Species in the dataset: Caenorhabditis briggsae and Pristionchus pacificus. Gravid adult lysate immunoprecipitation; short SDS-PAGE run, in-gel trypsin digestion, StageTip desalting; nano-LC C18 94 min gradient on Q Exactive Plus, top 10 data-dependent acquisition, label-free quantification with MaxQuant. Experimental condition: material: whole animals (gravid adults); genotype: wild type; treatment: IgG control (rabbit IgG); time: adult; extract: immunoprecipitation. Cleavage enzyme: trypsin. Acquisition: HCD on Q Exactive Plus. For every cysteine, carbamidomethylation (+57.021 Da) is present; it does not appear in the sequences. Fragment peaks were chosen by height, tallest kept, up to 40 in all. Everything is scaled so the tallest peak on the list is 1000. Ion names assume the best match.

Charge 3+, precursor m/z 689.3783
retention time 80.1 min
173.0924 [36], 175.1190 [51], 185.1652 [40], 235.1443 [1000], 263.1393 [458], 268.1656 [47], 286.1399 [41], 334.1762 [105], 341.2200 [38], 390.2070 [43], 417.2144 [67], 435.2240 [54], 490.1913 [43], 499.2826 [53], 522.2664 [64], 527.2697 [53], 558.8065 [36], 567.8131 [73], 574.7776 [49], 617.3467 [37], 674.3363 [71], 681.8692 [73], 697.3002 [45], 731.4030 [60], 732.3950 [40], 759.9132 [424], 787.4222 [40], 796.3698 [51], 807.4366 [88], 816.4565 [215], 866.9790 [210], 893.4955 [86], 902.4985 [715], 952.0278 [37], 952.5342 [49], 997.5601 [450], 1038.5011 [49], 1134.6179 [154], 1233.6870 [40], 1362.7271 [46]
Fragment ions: y1 (175.1190); y3 (390.2070); y4 (527.2697); y5 (674.3363); y6 (787.4222); y8 (997.5601); y8++ (499.2826); y9 (1134.6179); y9++ (567.8131); y10 (1233.6870); y10++ (617.3467); y11 (1362.7271); y11++ (681.8692); y12++ (731.4030); y13++ (759.9132); y14++ (816.4565); y15++ (866.9790); y16++ (902.4985); y17++ (952.0278); b2 (263.1393); b3 (334.1762); b4 (435.2240); y9-H2O++ (558.8065); y16-H2O++ (893.4955); b4-H2O (417.2144); a2 (235.1443); int. AT (173.0924); int. GVE (286.1399); y17++ isotope (952.5342)
Leading candidate: YVATLGVEVHPLLFHTNR (99%)
Formula: C96H148N26O25
Precursor error: +1.1 ppm
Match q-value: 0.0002
From protein: GTP-binding nuclear protein (WBGene00276413, A0A4X3P7B0)
Measured neutral mass: 2065.113 Da
Stretches of unproven order: P11-L12, T16-N17
Probable co-eluting peptide: VLQELVM(ox)DIM(ox)R, 2+, precursor 689.86. Ions: b3 (341.2200); y5 (697.3002); y6 (796.3698); y8 (1038.5011)